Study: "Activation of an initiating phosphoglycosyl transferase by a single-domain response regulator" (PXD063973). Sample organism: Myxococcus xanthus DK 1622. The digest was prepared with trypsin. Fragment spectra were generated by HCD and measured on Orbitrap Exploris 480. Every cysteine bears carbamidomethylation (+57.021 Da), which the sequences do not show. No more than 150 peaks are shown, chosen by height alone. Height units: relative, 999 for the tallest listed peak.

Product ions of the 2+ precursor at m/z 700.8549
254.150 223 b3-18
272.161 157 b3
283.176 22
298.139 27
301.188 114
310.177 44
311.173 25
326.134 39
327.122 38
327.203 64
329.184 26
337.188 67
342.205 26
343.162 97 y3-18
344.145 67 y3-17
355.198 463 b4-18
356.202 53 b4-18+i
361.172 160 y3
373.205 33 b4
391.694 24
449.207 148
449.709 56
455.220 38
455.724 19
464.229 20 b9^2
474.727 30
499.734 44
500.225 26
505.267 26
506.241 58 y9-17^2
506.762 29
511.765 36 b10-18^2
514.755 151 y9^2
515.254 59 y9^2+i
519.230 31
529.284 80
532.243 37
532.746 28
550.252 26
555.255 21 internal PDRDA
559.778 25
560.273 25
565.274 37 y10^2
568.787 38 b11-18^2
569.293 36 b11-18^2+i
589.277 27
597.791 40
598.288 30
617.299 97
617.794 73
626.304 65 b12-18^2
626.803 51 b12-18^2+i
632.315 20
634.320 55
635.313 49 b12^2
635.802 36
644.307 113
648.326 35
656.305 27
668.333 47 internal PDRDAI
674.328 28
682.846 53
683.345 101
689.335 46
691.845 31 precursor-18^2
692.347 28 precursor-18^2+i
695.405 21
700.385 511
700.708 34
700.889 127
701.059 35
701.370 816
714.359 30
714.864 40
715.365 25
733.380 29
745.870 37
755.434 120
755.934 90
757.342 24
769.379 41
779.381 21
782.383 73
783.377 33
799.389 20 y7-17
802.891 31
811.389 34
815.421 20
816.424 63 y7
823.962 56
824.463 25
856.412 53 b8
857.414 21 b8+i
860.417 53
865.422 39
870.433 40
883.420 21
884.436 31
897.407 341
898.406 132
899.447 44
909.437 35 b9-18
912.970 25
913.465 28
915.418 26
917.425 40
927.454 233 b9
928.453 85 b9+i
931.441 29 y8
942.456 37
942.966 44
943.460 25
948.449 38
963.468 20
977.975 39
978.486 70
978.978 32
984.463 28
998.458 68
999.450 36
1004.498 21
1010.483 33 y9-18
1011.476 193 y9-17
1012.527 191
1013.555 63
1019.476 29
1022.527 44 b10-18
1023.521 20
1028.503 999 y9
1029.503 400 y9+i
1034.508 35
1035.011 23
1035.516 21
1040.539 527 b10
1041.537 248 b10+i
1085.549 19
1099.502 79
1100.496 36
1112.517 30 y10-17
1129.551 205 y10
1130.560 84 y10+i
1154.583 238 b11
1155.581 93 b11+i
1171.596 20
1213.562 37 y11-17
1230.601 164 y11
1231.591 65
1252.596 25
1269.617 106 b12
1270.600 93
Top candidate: GLTTPDRDAINDL (confidence 99%)
Mods: none
Molecular formula: C58H97N17O23
Precursor error: +0.7 ppm
Cleavages seen: 10 of 12
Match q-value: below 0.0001
Protein: Lipoprotein (MXAN_4653, Q1D3F4)
Precursor neutral mass: 1399.695 Da
Order not shown by the fragments: G1-L2, R7-D8